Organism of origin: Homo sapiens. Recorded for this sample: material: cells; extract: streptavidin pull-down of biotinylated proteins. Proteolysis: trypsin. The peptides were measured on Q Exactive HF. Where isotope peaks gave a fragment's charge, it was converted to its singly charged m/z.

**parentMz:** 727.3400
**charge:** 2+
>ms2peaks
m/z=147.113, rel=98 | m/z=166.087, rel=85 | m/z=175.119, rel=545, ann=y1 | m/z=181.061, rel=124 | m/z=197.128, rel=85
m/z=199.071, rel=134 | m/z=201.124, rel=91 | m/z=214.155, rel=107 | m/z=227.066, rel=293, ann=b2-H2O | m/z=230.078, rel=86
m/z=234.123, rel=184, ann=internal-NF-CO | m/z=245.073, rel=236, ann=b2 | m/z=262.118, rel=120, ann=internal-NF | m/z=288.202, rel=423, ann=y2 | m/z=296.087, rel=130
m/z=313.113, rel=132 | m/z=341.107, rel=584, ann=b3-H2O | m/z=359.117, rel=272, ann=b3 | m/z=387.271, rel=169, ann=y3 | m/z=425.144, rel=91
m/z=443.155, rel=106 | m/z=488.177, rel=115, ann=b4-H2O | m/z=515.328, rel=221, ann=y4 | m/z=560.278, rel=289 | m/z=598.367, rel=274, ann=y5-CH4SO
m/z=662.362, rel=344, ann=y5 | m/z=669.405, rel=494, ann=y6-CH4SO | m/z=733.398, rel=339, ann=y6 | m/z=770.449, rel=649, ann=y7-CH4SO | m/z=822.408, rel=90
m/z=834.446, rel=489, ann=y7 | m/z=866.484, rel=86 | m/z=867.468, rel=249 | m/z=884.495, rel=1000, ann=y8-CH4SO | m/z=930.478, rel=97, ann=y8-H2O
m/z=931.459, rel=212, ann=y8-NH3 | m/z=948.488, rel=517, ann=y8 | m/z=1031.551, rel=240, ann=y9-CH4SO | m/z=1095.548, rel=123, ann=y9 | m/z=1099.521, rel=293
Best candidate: EDNFNTAM[+15.9949]QVLR - 0.99
Calculated mass: 1452.6667 Da
Intensity explained: 78%